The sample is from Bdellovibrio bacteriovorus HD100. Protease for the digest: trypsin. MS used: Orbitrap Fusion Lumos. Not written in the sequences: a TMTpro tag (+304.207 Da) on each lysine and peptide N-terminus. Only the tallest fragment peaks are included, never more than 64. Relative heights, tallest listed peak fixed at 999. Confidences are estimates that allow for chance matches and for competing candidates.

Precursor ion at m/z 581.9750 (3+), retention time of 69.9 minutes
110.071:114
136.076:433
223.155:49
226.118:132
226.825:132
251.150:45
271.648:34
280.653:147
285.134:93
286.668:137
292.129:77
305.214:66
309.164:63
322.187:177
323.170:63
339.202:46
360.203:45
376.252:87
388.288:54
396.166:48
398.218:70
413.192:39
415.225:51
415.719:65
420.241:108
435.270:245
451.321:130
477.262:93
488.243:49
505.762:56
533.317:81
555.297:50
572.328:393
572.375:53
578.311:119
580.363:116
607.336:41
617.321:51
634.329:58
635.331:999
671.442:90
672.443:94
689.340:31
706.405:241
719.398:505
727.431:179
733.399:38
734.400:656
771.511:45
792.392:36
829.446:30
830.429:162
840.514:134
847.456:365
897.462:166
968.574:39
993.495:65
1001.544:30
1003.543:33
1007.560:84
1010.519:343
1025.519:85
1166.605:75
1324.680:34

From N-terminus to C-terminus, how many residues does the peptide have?
12 residues.

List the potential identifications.
DGTGVYQFHIFR [high]

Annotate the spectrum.
110.071	immonium H
136.076	immonium Y
223.155	internal HI-CO
251.150	internal HI
285.134	internal FH
286.668	y4(2+)
292.129	internal YQ
305.214	intact tag
322.187	y2
360.203	y5(2+)
398.218	internal FHI
413.192	internal QFH
415.719	y6-NH3(2+)
420.241	b1
435.270	y3
477.262	b2
505.762	y7(2+)
555.297	y8(2+)
572.328	y4
578.311	b3
607.336	a4
617.321	b4-H2O
634.329	y10(2+)
635.331	b4
706.405	a5
719.398	y5
734.400	b5
830.429	y6-NH3
847.456	y6
897.462	b6
993.495	y7-NH3
1010.519	y7
1025.519	b7
1166.605	y9
1324.680	y11

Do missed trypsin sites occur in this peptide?
Zero missed sites.